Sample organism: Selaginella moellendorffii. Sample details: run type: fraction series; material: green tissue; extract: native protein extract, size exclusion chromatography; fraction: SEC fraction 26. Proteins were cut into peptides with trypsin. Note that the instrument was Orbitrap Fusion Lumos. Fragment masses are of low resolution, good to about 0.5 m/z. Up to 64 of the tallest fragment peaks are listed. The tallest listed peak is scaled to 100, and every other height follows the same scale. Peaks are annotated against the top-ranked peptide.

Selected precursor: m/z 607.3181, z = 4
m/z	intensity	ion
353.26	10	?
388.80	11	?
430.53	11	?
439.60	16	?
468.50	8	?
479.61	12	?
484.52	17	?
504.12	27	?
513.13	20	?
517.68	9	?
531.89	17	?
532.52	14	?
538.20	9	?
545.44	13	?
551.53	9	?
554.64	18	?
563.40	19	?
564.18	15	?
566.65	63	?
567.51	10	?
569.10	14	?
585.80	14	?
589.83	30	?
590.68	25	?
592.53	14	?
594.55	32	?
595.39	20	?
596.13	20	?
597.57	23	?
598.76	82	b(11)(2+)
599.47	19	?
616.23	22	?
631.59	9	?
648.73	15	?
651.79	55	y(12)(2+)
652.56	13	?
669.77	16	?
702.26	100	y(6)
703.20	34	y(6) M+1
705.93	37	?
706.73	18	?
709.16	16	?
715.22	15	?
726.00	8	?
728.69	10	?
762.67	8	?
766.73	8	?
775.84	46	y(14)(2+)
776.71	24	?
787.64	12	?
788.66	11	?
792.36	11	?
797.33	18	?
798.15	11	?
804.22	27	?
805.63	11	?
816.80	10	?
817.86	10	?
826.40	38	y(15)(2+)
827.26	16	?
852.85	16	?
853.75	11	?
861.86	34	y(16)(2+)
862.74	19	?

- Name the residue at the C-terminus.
  Lysine (K)

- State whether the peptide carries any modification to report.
  No reportable modification.

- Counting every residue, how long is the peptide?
  22 amino acid residues.

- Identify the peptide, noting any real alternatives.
  - FHVHALATFTAVGMQLAHYSPK (almost certain, 99%)

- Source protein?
  Uncharacterized protein (SELMODRAFT_432567, D8T2M8), residues 73 to 94 (not unique: other genes encoding it, 4).

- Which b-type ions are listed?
  b11.

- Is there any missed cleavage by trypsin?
  No.